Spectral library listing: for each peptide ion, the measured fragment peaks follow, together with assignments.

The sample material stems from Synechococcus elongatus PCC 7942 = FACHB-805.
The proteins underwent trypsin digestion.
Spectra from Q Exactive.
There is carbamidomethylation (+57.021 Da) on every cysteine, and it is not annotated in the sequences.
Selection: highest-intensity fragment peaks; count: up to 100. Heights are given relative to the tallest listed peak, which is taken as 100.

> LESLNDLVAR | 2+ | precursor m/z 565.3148
[215.139,100.0] (a2+)
[887.493,94.8] (y8+)
[243.134,58.3] (b2+)
[687.378,53.8] (y6+)
[173.128,51.5] (internal SL-CO)
[136.076,50.7]
[175.119,46.8] (y1+)
[458.308,40.0] (y4+)
[102.055,34.5] (immonium E)
[120.081,34.1]
[201.123,29.8] (internal SL)
[157.133,28.7]
[477.241,23.6]
[800.462,22.9] (y7+)
[246.156,21.3] (y2+)
[573.336,20.6] (y5+)
[312.155,17.7] (b3-H2O+)
[330.166,17.2] (b3+)
[345.224,16.4] (y3+)
[200.139,16.1] (internal LN-CO)
[1016.537,15.0] (y9+)
[185.128,14.9]
[228.134,14.6] (internal LN)
[129.102,14.2]
[261.123,13.0]
[590.324,12.5]
[132.081,12.2]
[101.071,12.0]
[343.161,11.9] (internal LND)
[183.113,10.5] (internal SL-H2O)
[444.280,9.9]
[143.118,9.2] (internal VA-CO)
[158.092,9.1] (y1-NH3+)
[315.202,8.9]
[155.117,8.8]
[171.112,8.4] (internal VA)
[670.351,8.1] (y6-NH3+)
[197.128,7.9]
[430.192,7.8] (internal SLND)
[929.536,7.8]
[147.113,7.7]
[110.072,7.7]
[147.076,7.7]
[816.449,7.4]
[229.130,7.2] (y2-NH3+)
[231.097,7.1]
[187.071,7.0]
[229.118,6.8] (internal DL)
[810.405,6.8]
[133.061,6.7]
[217.081,6.6] (internal ES)
[111.986,5.8]
[447.951,5.0]
[230.077,4.3] (internal ND)
[263.139,4.1]
Est. probability: 99%

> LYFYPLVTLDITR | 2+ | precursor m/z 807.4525
[277.154,100.0] (b2+)
[1027.613,87.6] (y9+)
[249.160,84.3] (a2+)
[136.076,70.6] (immonium Y)
[120.081,43.5] (immonium F)
[283.144,26.3] (internal YF-CO)
[389.250,22.4] (y3+)
[718.407,22.2] (y6+)
[211.144,20.2] (internal PL)
[817.477,16.7] (y7+)
[424.223,16.3] (b3+)
[175.119,16.1] (y1+)
[183.149,14.1] (internal PL-CO)
[1191.681,13.7] (y10+ isotope)
[1338.752,12.8] (y11+ isotope)
[1337.746,12.7] (y11+)
[1190.676,12.4] (y10+)
[930.561,10.3] (y8+)
[213.160,9.9] (internal LV)
[310.213,9.1] (internal PLV)
[185.164,8.8] (internal LV-CO)
[311.138,7.5] (internal YF)
[330.165,7.0] (internal TLD)
[514.311,6.5] (y9++)
[504.276,5.5] (y4+)
[242.150,4.9]
[639.371,4.4] (internal PLVTLD)
[447.626,3.3]
[201.123,2.7] (internal VT)
[111.901,2.7]
Est. probability: 99%

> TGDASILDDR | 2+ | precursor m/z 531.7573
[290.146,100.0] (y2+)
[274.103,89.2] (b3+)
[159.076,78.1] (b2+)
[175.119,75.6] (y1+)
[718.372,62.6] (y6+)
[131.082,40.1] (a2+)
[518.257,39.3] (y4+)
[789.409,36.4] (y7+)
[631.341,31.6] (y5+)
[904.434,25.5] (y8+)
[256.092,16.9] (b3-H2O+)
[961.455,15.4] (y9+)
[202.119,14.3]
[405.173,13.5] (y3+)
[254.150,13.3] (internal ASI-H2O)
[158.092,10.8] (y1-NH3+)
[136.076,10.0]
[273.120,9.9] (y2-NH3+)
[173.128,8.5] (internal SI-CO)
[187.071,7.3] (internal DA)
[113.071,7.2]
[501.231,7.0] (y4-NH3+)
[201.123,6.5] (internal SI)
[148.060,6.5]
[414.161,6.5] (b5-H2O+)
[141.066,6.5] (b2-H2O+)
[345.140,6.2] (b4+)
[215.139,6.0]
[388.146,5.9] (y3-NH3+)
[244.093,5.5] (internal GDA)
[326.097,5.3]
[396.151,5.2]
[317.145,5.1] (a4+)
[143.118,4.9]
[272.160,3.2] (internal ASI)
Est. probability: 99%

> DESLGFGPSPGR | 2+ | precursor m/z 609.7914
[774.388,100.0] (y8+)
[570.299,81.1] (y6+)
[245.077,72.6] (b2+)
[314.098,60.5] (b3-H2O+)
[217.082,49.3] (a2+)
[120.081,36.8] (immonium F)
[513.278,34.4] (y5+)
[717.366,31.9] (y7+)
[332.109,29.5] (b3+)
[173.128,22.5] (internal SL-CO)
[329.193,21.7] (y3+)
[312.167,21.3] (y3-NH3+)
[175.119,16.7] (y1+)
[219.113,16.6]
[974.506,16.0] (y10+)
[315.202,15.5]
[887.472,15.1] (y9+)
[199.071,12.6]
[201.123,12.2] (internal SL)
[181.061,10.6]
[102.055,9.1] (immonium E)
[296.087,8.7]
[269.161,8.3]
[191.118,8.2]
[290.149,7.0]
[155.081,6.8] (internal GP)
[553.271,6.7] (y6-NH3+)
[177.102,6.6] (internal GF-CO)
[157.134,6.4]
[172.108,6.1]
[230.114,5.7]
[814.448,5.4]
[147.113,5.3]
[258.144,5.2] (internal SLG)
[751.373,5.1]
[416.222,5.1] (y4+)
[119.082,5.0]
[205.097,4.7] (internal GF)
[227.066,4.6] (b2-H2O+)
[434.155,4.4]
[199.180,4.3]
[223.107,4.2]
[757.360,4.1] (y8-NH3+)
[129.102,4.0]
[185.128,4.0]
[215.139,3.8]
[166.053,3.7]
[304.113,3.7] (a3+)
[484.203,3.7] (b5-H2O+)
[242.113,3.6] (internal GPS)
[136.076,3.6]
[155.118,3.5]
[171.112,3.4] (internal LG)
[173.092,3.4]
[169.097,3.3]
[399.188,3.3]
[427.182,3.3] (b4-H2O+)
[496.250,3.3] (y5-NH3+)
[416.145,3.3]
[143.118,3.2] (internal LG-CO)
[552.288,3.2]
[112.087,3.2] (immonium R-NH3)
[127.087,3.0] (internal GP-CO)
[173.056,3.0]
[157.097,2.9] (internal PS-CO)
[183.113,2.9] (internal SL-H2O)
[284.124,2.9]
[242.150,2.8]
[158.092,2.8] (y1-NH3+)
[157.061,2.8]
[115.087,2.7]
[328.113,2.7]
[101.071,2.7]
[110.072,2.7]
[347.123,2.6]
[185.092,2.6] (internal PS)
[157.108,2.5] (y1-H2O+)
[130.050,2.5]
[240.134,2.4] (internal SLG-H2O)
[166.086,1.6]
[169.133,1.6]
[130.086,1.6]
Est. probability: 99%

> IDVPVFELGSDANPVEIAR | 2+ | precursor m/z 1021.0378
[1128.563,100.0] (y11+)
[197.128,80.7] (internal VP)
[169.133,80.3] (internal VP-CO)
[392.181,75.9]
[473.240,48.3] (internal PVFE)
[1241.651,47.9] (y12+)
[136.076,42.6]
[869.485,39.9] (y8+)
[684.403,39.2] (y6+)
[1370.684,36.4] (y13+)
[229.118,36.2] (b2+)
[1517.758,34.9] (y14+)
[344.197,31.8] (internal PVF)
[505.264,30.8]
[120.081,29.0] (immonium F)
[299.172,27.4]
[277.118,26.7] (internal FE)
[175.119,24.1] (y1+)
[359.240,20.8] (y3+)
[1071.543,20.4] (y10+)
[246.156,18.4] (y2+)
[984.509,18.3] (y9+)
[425.238,16.3] (b4+)
[586.322,15.7] (internal PVFEL)
[445.243,14.7]
[1713.857,13.8]
[326.171,13.1] (internal PVE)
[488.282,12.5] (y4+)
[673.316,12.1]
[690.345,11.5]
[798.443,11.5] (y7+)
[277.154,11.2]
[249.123,10.7] (internal FE-CO)
[447.762,10.5]
[412.253,10.1]
[111.939,9.9]
[342.202,9.8] (internal VEI)
[803.426,9.8]
[186.087,9.3] (internal AN)
[1352.682,8.8] (y13-H2O+)
[279.097,6.1]
[701.349,5.9]
[249.159,5.8]
[572.307,5.7]
[477.270,5.6]
[560.235,5.6]
Est. probability: 99%